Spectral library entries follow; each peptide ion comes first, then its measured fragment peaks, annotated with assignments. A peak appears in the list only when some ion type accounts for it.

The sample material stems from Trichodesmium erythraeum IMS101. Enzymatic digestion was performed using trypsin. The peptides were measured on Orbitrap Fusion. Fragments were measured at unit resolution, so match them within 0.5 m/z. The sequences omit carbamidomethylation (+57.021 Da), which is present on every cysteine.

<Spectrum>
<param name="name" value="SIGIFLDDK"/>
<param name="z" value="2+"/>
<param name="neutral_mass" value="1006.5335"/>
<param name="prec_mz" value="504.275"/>
<mz>129.09 147.14 173.18 201.10 244.18 258.13 262.12 343.20 359.15 377.15 378.19 490.24 637.26 638.28 750.36 807.40 808.40</mz>
<y>4.2 7.3 100.0 13.6 2.2 9.9 21.4 3.4 3.2 17.7 2.9 14.8 25.4 10.2 4.8 45.8 21.9</y>
<ann>"y(1)-H2O" "y(1)" "a(2)" "b(2)" "y(2)-H2O" "b(3)" "y(2)" "a(4)" "y(3)-H2O" "y(3)" "y(3) iso1" "y(4)" "y(5)" "y(5) iso1" "y(6)" "y(7)" "y(7) iso1"</ann>
</Spectrum>
ID confidence: almost certain

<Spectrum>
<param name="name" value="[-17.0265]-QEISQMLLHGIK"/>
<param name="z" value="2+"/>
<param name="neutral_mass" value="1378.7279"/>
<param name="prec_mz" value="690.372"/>
<mz>129.11 147.15 213.10 241.03 317.17 326.12 354.15 424.14 441.14 454.31 551.29 567.34 569.21 680.42 700.28 811.50 1026.56</mz>
<y>57.9 31.4 47.7 27.5 63.9 41.3 57.8 51.1 45.8 100.0 27.6 57.3 63.1 72.5 50.7 97.6 42.2</y>
<ann>"y(1)-H2O" "y(1)" "a(2)" "b(2)" "y(3)" "a(3)" "b(3)" "b(4)-NH3" "b(4)" "y(4)" "b(5)-H2O" "y(5)" "b(5)" "y(6)" "b(6)" "y(7)" "y(9)"</ann>
</Spectrum>
ID confidence: almost certain

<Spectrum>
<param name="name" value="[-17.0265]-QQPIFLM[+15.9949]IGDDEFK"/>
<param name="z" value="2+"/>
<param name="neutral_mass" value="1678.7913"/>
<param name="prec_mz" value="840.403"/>
<mz>129.05 147.04 294.18 337.12 405.15 422.20 423.19 450.16 538.21 597.34 653.21 710.22 823.33 1083.47 1230.45</mz>
<y>25.3 32.0 30.6 58.3 32.3 70.9 25.5 70.4 53.1 33.1 28.8 100.0 43.5 37.0 46.8</y>
<ann>"y(1)-H2O" "y(1)" "y(2)" "b(3)" "y(3)-H2O" "a(4)" "y(3)" "b(4)" "y(4)" "b(5)" "y(5)" "y(6)" "y(7)" "y(9)" "y(10)"</ann>
</Spectrum>
ID confidence: almost certain

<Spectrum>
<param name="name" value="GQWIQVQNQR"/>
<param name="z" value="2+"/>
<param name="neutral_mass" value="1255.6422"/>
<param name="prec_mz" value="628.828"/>
<mz>159.11 169.05 175.09 186.11 355.13 372.11 400.18 417.21 528.26 545.27 546.24 644.32 645.32 755.34 756.38 772.38 773.36 885.42 886.46 1071.53 1072.51</mz>
<y>33.9 10.1 13.7 21.1 6.4 18.5 5.3 14.8 5.2 25.1 9.1 29.2 10.9 16.0 9.4 100.0 22.2 45.9 21.3 33.4 15.1</y>
<ann>"imm. W" "b(2)-NH3" "y(1)" "b(2)" "b(3)-NH3" "b(3)" "y(3)-NH3" "y(3)" "y(4)-NH3" "y(4)" "y(4) iso1" "y(5)" "y(5) iso1" "y(6)-NH3" "y(6)-NH3 iso1" "y(6)" "y(6) iso1" "y(7)" "y(7) iso1" "y(8)" "y(8) iso1"</ann>
</Spectrum>
ID confidence: almost certain